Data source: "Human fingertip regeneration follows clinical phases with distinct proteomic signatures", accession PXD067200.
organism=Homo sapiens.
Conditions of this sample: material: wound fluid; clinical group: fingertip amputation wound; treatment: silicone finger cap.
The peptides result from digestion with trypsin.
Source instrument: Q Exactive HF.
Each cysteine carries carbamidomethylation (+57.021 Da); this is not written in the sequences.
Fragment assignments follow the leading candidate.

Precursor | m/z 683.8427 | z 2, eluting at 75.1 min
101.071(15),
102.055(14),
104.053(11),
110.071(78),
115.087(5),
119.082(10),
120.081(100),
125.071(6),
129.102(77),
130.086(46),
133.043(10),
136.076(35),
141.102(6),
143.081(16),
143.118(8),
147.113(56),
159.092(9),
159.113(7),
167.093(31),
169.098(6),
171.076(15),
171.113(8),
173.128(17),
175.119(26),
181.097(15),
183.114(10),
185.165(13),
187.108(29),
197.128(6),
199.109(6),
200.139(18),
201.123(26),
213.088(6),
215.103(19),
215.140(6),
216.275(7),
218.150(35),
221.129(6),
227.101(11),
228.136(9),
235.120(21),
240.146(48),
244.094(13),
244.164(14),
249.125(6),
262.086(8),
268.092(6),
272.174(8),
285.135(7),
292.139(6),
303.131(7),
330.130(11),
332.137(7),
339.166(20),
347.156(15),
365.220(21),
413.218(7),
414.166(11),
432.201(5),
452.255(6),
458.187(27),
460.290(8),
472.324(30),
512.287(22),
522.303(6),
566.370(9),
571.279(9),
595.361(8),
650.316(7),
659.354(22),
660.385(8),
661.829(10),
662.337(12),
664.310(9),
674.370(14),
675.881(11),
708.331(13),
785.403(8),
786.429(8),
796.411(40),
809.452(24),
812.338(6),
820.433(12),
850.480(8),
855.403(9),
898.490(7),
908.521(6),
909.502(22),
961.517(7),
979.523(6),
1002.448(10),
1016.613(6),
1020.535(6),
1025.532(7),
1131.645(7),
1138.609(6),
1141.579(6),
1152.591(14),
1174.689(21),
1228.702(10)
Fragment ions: 147.11 is y1; 218.15 is y2; 365.22 is y3; 512.29 is y4; 659.35 is y5; 796.41 is y6; 909.50 is y7; 1152.59 is y9; 215.10 is b2; 330.13 is b3; 458.19 is b4; 571.28 is b5; 708.33 is b6; 855.40 is b7; 129.10 is y1-H2O; 130.09 is y1-NH3; 200.14 is y2-H2O; 201.12 is y2-NH3; 1020.54 is y8-NH3; 187.11 is a2; 432.20 is internal-HFF; 101.07 is imm Q; 110.07 is imm H; 120.08 is imm F
Putative peptide: [Delta:H(2)C(2)]-TSDQIHFFFAK
Estimated probability: 85%
Close rivals: none
Mods: an acetaldehyde adduct on the N-terminus | Monoisotopic mass: 1365.6717 Da | Mass error: -0.7 ppm | Explained intensity: 46% | Bond coverage: 9 of 10 | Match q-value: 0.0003 | Order taken from the database: T1-S2